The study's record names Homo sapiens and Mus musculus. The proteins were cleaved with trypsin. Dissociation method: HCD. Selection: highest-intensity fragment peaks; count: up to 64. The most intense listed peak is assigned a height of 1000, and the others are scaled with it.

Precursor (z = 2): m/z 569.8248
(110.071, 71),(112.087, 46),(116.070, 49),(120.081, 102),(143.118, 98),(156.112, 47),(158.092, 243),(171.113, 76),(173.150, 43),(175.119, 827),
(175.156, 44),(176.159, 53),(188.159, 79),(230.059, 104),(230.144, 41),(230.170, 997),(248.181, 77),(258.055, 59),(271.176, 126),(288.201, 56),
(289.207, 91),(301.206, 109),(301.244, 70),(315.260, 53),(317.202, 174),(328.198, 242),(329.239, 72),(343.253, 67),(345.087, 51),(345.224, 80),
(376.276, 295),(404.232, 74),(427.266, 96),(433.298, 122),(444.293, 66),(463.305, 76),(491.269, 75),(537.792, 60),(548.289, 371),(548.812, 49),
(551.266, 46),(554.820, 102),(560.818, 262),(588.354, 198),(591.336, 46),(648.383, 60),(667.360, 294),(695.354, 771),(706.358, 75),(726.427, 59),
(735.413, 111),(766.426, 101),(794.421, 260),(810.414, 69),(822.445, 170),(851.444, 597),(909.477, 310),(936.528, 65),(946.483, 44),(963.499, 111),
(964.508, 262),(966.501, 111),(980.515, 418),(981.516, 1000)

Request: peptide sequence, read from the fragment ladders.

A neutral mass of 1137.635 Da follows from the precursor at m/z 569.8248 with charge 2+.

y ladder, starting at 19.018 for water plus a proton, read from the C-terminus:
y1 175.119: +156.101 = R
y2 288.201: +113.082 = L/I
y3 345.224: +57.023 = G
y4 444.293: +99.069 = V
y6 648.383: +204.090 = possibly F + G
y7 735.413: +87.030 = S
y8 822.445: +87.032 = S
From the final y ion to the full peptide (MH+): 316.20 = S with the terminal +229.16

Reading from the N-terminal end, the b series starts at a proton (1.007):
b1 317.202: +316.195 = S with the terminal +229.16
b2 404.232: +87.030 = S
b3 491.269: +87.037 = S
b4 548.289: +57.020 = G
b5 695.354: +147.065 = F
b6 794.421: +99.067 = V
b7 851.444: +57.023 = G
The gap from the last b ion to the whole peptide (MH+, less water) is 269.19, which corresponds to possibly L/I + R

Match = (tmt)-SSSGFVGLR, mass (calc.) = 1137.635 Da. The masses do not tell L from I, so that choice is not read from the ladders.

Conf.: confident
Identified fragments: immonium R-17 (112.087) | immonium F (120.081) | internal GL-28 (143.118) | y1-17 (158.092) | internal GL (171.113) | y1 (175.119) | whole tag (230.170) | y2-17 (271.176) | y2 (288.201) | a1 (289.207) | b1 (317.202) | y3-17 (328.198) | y3 (345.224) | b2 (404.232) | y4-17 (427.266) | y4 (444.293) | b3 (491.269) | b4 (548.289) | p-18^2 (560.818) | y6 (648.383) | a5 (667.360) | b5 (695.354) | y7 (735.413) | a6 (766.426) | b6 (794.421) | y8 (822.445) | b7 (851.444)